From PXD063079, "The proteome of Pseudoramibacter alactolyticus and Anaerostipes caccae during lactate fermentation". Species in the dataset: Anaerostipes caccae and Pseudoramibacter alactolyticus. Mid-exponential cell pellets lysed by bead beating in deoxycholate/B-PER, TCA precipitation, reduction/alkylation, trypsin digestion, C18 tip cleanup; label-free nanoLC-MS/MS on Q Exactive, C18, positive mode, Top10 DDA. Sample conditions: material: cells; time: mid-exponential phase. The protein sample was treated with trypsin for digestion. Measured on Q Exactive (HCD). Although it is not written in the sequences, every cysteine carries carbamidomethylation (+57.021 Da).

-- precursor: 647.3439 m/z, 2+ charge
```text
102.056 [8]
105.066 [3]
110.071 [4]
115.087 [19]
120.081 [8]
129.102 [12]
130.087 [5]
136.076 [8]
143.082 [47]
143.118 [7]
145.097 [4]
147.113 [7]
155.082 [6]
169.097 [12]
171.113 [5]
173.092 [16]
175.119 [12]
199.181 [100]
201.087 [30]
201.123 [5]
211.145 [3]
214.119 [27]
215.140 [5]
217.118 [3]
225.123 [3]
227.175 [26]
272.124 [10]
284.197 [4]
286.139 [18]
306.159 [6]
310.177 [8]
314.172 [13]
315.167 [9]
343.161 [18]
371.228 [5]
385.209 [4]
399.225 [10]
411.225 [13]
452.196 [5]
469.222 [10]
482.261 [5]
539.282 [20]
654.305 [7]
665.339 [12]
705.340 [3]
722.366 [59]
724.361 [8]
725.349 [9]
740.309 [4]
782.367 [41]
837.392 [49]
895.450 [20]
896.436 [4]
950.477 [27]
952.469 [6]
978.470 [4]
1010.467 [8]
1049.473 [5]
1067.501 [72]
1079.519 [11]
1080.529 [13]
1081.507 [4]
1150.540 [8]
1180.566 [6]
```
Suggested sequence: LIGDLGADGATYK [90%]
Formula: C57H92N14O20 | Calculated monoisotopic mass: 1292.6612 Da | Precursor mass error: +9.3 ppm | Cleavages seen: 12 of 12 | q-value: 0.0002 | Protein match: 3-isopropylmalate dehydratase large subunit (leuC, B0MIU0) | Location: 180-192 | Species: Anaerostipes caccae | Stretches of unproven order: none
Marked peaks:
ion	m/z
a2	199.181
y11	1067.501
y8	782.367
b2	227.175
y5	539.282
y9	895.450
int IGD	286.139
int AT	173.092
y3	411.225
y1-H2O	129.102
b4	399.225
y7	725.349
y2	310.177
Imm-Y	136.076
y10	1010.467
y6	654.305
int IG-CO	143.118
y1	147.113
y12	1180.566
int AT-H2O	155.082
y4	482.261
y11-H2O	1049.473
int IG	171.113
a4	371.228
y1-NH3	130.087
int AT-CO	145.097
b3	284.197
Another precursor seems to contribute: AAAELDGPVYMR (2+), giving b2 143.082, y1 175.119, b3 214.119, y2 306.159, b4 343.161, y3 469.222, y6 722.366, y7 837.392, y8 950.477, y9 1079.519